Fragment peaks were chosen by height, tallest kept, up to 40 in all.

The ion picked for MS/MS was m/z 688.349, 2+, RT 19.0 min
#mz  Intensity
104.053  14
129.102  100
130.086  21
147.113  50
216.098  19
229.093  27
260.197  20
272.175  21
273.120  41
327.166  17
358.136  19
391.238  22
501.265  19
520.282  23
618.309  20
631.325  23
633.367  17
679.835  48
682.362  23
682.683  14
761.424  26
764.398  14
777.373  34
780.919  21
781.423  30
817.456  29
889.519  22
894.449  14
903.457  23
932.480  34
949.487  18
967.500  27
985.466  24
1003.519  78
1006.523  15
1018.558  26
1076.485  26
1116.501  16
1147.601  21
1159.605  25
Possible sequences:
  NNEEKQIEMLK - 0.99
PTMs: none | Bonds covered: 10 of 10 | From protein: Transcriptional regulator, LacI family (Celly_0704, F0RBS2) | Location: 104-114 | Species: Cellulophaga lytica
Peak identities: 104.053: Imm-M, 129.102: y1-H2O, 130.086: y1-NH3, 147.113: y1, 229.093: b2, 260.197: y2, 358.136: b3, 391.238: y3, 501.265: y8-NH3 2+, 520.282: y4, 631.325: y10 2+, 633.367: y5, 679.835: precursor-NH3 2+, 761.424: y6, 889.519: y7, 985.466: b8, 1018.558: y8, 1116.501: b9, 1147.601: y9

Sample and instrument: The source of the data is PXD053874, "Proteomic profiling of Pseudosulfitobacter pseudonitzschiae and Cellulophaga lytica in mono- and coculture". The study covers Cellulophaga lytica and Pseudosulfitobacter pseudonitzschiae. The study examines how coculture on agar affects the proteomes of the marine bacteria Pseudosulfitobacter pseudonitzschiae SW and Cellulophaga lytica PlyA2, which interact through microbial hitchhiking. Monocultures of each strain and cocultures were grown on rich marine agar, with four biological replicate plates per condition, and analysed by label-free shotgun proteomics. Sample conditions: material: cells from agar colonies; medium: RMAR agar (1.2% agar). The digestion used trypsin. Fragmentation by HCD; spectra measured on Orbitrap Exploris 480.